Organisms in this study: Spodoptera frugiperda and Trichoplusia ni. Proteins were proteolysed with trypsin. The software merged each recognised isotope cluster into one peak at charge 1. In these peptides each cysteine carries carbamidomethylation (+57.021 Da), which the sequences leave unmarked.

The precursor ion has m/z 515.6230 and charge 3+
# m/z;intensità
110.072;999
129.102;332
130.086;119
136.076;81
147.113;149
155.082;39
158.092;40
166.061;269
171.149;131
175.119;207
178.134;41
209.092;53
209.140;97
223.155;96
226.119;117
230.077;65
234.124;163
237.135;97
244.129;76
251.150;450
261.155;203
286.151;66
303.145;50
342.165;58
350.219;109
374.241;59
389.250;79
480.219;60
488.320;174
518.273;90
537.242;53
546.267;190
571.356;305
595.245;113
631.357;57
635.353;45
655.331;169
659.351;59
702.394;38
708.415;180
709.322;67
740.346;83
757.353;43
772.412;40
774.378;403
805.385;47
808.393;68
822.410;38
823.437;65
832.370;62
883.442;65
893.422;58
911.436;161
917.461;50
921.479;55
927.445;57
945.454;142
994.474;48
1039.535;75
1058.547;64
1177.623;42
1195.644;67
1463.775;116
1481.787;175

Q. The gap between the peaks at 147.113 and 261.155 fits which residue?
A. Taking the difference yields 114.042, in agreement with asparagine (N), residue mass 114.043.

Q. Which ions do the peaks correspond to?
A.
147.113  y1
261.155  y2
374.241  y3
1195.644  y12
251.150  b2
350.219  b3
945.454  b10
1058.547  b11
129.102  y1-H2O
130.086  y1-NH3
244.129  y2-NH3
1177.623  y12-H2O
927.445  b10-H2O
223.155  a2
917.461  a10
230.077  internal GGD
110.072  immonium H

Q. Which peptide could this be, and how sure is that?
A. IHVAGGDHTGIIINK, firm

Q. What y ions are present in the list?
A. y1, y2, y3 and y12.

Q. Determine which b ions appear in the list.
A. b2, b3, b10 and b11.

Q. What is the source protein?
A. Uncharacterized protein LOC118268125 isoform X1 (LOC118268125, A0A9R0ECA2, Spodoptera frugiperda), residues 52 to 66; the same sequence is also encoded elsewhere (other genes: 2).